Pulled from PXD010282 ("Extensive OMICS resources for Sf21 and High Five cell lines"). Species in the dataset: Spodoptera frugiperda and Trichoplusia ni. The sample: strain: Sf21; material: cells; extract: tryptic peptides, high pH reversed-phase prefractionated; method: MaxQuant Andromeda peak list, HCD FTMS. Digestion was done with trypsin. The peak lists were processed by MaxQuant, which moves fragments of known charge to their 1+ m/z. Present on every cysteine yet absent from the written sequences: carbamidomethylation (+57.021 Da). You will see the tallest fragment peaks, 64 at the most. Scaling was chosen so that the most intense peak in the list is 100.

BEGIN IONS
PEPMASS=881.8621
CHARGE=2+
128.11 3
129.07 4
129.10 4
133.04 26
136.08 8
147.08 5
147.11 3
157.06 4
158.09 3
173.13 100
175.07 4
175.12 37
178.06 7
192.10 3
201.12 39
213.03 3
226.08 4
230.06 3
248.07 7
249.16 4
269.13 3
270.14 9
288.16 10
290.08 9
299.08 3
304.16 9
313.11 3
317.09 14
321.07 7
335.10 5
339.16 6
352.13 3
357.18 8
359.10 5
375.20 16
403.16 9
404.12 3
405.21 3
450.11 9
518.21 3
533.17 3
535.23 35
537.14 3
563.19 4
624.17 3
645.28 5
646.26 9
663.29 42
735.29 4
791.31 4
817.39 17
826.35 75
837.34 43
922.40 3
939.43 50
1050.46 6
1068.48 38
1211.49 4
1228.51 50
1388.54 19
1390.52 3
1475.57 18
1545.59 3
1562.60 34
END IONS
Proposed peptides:
1. SISSCCELYQCAER (0.99)
Chemical formula: C69H111N21O27S3 | Precursor error: -1.4 ppm | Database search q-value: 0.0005 | Precursor neutral mass: 1761.710 Da | Peptide ends: one end was not made by the enzyme
Fragment assignments: 133.04 immonium C(cam) | 136.08 immonium Y | 147.08 int(SS-CO) | 157.06 int(SS-H2O) | 158.09 y1-NH3 | 173.13 a2 | 175.07 int(SS) | 175.12 y1 | 201.12 b2 | 230.06 int(SC-H2O) | 248.07 int(SC) | 270.14 b3-H2O | 288.16 b3 | 290.08 int(CE) | 304.16 y2 | 317.09 int(SSC-H2O) | 321.07 int(CC) | 335.10 int(SSC) | 357.18 b4-H2O | 375.20 y3 | 403.16 int(CEL) | 405.21 int(LYQ) | 450.11 int(CCE) | 518.21 y4-NH3 | 535.23 y4 | 537.14 int(SCCE) | 563.19 int(CCEL) | 645.28 y5-H2O | 646.26 y5-NH3 | 663.29 y5 | 826.35 y6 | 922.40 y7-NH3 | 939.43 y7 | 1050.46 y8-H2O | 1068.48 y8 | 1228.51 b10 | 1388.54 b11 | 1475.57 y11 | 1562.60 y12